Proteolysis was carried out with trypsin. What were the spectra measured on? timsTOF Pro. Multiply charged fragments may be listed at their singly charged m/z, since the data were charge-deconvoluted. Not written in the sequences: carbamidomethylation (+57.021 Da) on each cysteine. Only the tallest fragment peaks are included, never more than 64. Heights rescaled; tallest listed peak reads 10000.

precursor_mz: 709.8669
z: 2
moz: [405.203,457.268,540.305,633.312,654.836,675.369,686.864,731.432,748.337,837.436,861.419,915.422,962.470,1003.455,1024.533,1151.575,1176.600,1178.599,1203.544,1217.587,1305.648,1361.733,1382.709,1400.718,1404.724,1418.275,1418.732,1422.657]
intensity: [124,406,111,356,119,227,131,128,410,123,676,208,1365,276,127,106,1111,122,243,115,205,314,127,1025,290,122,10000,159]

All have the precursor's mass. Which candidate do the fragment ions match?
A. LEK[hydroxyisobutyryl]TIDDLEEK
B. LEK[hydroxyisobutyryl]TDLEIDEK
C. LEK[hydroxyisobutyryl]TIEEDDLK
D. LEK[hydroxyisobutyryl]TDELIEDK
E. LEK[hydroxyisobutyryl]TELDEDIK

The answer is A. Matches (b and y ions) = 8 for A, 6 for B, 6 for C, 5 for D and 5 for E.

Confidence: fairly confident, 90%
Fragment assignments:
405.20 y3
633.31 y5
748.34 y6
861.42 y7
962.47 y8
1176.60 y9
1305.65 y10
457.27 b3
540.31 b4-H2O
1418.73 precursor